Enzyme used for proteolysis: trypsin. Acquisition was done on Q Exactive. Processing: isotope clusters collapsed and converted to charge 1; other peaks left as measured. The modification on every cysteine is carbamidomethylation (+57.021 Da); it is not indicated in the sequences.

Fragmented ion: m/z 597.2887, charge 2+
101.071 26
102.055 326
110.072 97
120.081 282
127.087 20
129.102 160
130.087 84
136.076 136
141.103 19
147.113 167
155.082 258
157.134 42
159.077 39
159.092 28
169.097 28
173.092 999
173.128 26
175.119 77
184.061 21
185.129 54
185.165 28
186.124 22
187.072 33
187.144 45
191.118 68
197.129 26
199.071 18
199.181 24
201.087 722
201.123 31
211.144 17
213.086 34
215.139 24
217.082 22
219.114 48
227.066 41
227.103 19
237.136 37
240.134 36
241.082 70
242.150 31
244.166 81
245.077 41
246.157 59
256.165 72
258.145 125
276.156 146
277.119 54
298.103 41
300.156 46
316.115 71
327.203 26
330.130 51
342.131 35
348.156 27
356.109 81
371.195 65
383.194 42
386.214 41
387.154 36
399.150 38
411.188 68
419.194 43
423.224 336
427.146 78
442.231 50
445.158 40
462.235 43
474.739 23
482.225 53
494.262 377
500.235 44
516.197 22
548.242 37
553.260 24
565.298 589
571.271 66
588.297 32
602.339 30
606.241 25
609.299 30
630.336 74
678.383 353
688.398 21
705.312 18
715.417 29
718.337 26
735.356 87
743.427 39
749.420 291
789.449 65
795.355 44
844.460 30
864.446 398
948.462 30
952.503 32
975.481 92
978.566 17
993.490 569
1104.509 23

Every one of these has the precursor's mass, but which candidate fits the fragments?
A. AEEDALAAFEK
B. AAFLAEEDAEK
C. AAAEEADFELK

A, namely AEEDALAAFEK.

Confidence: 0.99
Fragment ions: E immonium 102.055; F immonium 120.081; y1-H2O 129.102; y1-NH3 130.087; y1 147.113; internal AL-CO 157.134; internal DA-CO 159.077; a2 173.092; internal AL 185.129; internal DA 187.072; internal AF-CO 191.118; b2 201.087; internal ED-CO 217.082; internal AF 219.114; internal ED-H2O 227.066; internal ED 245.077; internal ALA 256.165; y2-H2O 258.145; y2 276.156; internal FE 277.119; internal EDA-H2O 298.103; internal DAL 300.156; internal EDA 316.115; internal ALAA 327.203; b3 330.130; internal AFE 348.156; internal DALA 371.195; internal AAFE 419.194; y3 423.224; b4-H2O 427.146; b4 445.158; y4 494.262; b5 516.197; y10-NH3++ 553.260; y5 565.298; y6 678.383; y7 749.420; y8 864.446; y9-H2O 975.481; y9 993.490